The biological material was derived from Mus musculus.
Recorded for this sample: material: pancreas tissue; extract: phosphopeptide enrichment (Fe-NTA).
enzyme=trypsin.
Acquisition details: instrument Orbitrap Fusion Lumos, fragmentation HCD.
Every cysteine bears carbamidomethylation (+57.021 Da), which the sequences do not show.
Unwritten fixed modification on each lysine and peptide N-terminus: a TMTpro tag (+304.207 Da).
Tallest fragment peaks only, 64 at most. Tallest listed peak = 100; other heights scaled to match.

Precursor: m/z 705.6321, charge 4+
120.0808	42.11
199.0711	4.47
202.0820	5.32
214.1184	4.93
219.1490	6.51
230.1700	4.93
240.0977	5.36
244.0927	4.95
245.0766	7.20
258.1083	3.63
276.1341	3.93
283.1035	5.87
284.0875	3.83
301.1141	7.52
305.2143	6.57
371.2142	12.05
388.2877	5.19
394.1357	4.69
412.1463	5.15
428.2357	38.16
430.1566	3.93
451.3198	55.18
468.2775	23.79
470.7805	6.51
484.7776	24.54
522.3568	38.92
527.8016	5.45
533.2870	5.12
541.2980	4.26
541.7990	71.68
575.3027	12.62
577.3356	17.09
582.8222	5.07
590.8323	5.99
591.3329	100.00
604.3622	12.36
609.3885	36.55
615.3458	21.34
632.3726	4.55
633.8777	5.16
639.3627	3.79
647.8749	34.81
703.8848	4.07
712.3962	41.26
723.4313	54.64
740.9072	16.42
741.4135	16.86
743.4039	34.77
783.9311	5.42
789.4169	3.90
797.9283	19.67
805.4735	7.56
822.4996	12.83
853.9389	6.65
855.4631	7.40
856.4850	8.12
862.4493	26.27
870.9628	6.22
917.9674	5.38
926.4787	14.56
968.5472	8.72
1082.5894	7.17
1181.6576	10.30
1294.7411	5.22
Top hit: LGEHNINVLEGNEQFIDAAK
Estimated probability: 99%
Mods: only the fixed ones
Chemical formula: C112[13C]14H201N29[15N]4O39
Theoretical neutral mass: 2818.5111 Da
Mass error: -4.2 ppm
Explained intensity: 68%
Backbone bonds with an ion: 14 of 19
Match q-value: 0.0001
Fragment annotation:
120.0808	42.11 (imm F)
199.0711	4.47 (n/a)
202.0820	5.32 (n/a)
214.1184	4.93 (internal NV)
219.1490	6.51 (n/a)
230.1700	4.93 (n/a)
240.0977	5.36 (internal EQ-H2O)
244.0927	4.95 (internal NE)
245.0766	7.20 (n/a)
258.1083	3.63 (internal EQ)
276.1341	3.93 (internal QF)
283.1035	5.87 (internal EGN-H2O)
284.0875	3.83 (n/a)
301.1141	7.52 (internal EGN)
305.2143	6.57 (intact tag)
371.2142	12.05 (b4++)
388.2877	5.19 (n/a)
394.1357	4.69 (n/a)
412.1463	5.15 (n/a)
428.2357	38.16 (b5++)
430.1566	3.93 (internal EGNE)
451.3198	55.18 (y1)
468.2775	23.79 (n/a)
470.7805	6.51 (n/a)
484.7776	24.54 (b6++)
522.3568	38.92 (y2)
527.8016	5.45 (n/a)
533.2870	5.12 (b7-NH3++)
541.2980	4.26 (n/a)
541.7990	71.68 (b7++)
575.3027	12.62 (n/a)
577.3356	17.09 (n/a)
582.8222	5.07 (b8-NH3++)
590.8323	5.99 (n/a)
591.3329	100.00 (b8++)
604.3622	12.36 (b3)
609.3885	36.55 (n/a)
615.3458	21.34 (n/a)
632.3726	4.55 (n/a)
633.8777	5.16 (n/a)
639.3627	3.79 (b9-NH3++)
647.8749	34.81 (b9++)
703.8848	4.07 (b10-NH3++)
712.3962	41.26 (b10++)
723.4313	54.64 (n/a)
740.9072	16.42 (b11++)
741.4135	16.86 (b4)
743.4039	34.77 (n/a)
783.9311	5.42 (n/a)
789.4169	3.90 (b12-NH3++)
797.9283	19.67 (b12++)
805.4735	7.56 (n/a)
822.4996	12.83 (n/a)
853.9389	6.65 (b13-NH3++)
855.4631	7.40 (b5)
856.4850	8.12 (n/a)
862.4493	26.27 (b13++)
870.9628	6.22 (n/a)
917.9674	5.38 (b14-NH3++)
926.4787	14.56 (b14++)
968.5472	8.72 (b6)
1082.5894	7.17 (b7)
1181.6576	10.30 (b8)
1294.7411	5.22 (b9)